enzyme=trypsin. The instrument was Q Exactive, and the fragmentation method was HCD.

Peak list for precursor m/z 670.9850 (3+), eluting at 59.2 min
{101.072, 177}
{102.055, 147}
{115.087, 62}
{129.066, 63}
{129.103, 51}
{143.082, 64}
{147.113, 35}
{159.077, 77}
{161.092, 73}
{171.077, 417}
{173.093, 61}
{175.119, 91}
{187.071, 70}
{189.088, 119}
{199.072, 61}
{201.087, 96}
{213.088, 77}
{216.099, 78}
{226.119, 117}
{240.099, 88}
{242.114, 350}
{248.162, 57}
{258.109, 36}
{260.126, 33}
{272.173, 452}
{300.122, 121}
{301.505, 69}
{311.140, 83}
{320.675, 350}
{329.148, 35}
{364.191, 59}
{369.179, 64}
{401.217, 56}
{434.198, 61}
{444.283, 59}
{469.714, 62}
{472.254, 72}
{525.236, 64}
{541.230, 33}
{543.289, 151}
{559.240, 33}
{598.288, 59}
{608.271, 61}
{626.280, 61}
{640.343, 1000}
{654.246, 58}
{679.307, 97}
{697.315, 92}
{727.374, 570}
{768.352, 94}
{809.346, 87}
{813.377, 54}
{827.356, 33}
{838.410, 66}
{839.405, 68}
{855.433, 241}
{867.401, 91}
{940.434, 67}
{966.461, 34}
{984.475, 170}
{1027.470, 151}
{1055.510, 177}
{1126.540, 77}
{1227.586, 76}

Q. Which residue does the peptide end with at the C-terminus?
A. R, arginine.

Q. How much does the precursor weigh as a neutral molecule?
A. Computed: 2009.933 Da. Method: (m/z − 1.00728) × 3.

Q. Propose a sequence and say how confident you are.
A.
1. STAPDSPQTAAEQSPAAEPR	confident

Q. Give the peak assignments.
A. 175.119 [y1] | 272.173 [y2] | 401.217 [y3] | 472.254 [y4] | 543.289 [y5] | 640.343 [y6] | 320.675 [y6++] | 727.374 [y7] | 364.191 [y7++] | 855.433 [y8] | 984.475 [y9] | 1055.510 [y10] | 1126.540 [y11] | 1227.586 [y12] | 189.088 [b2] | 260.126 [b3] | 559.240 [b6] | 1027.470 [b11] | 838.410 [y8-NH3] | 966.461 [y9-H2O] | 171.077 [b2-H2O] | 242.114 [b3-H2O] | 541.230 [b6-H2O] | 161.092 [a2] | 115.087 [internal-AA-CO] | 143.082 [internal-AA] | 173.093 [internal-TA] | 201.087 [internal-AE] | 213.088 [internal-PD] | 216.099 [internal-QS] | 226.119 [internal-PQ] | 240.099 [internal-EQ-H2O] | 258.109 [internal-EQ] | 300.122 [internal-PDS] | 329.148 [internal-AEQ] | 369.179 [internal-PAAE] | 598.288 [internal-PQTAAE] | 626.280 [internal-PDSPQT] | 101.072 [imm. Q] | 102.055 [imm. E]

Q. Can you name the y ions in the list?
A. y1, y2, y3, y4, y5, y6, y7, y8, y9, y10, y11 and y12.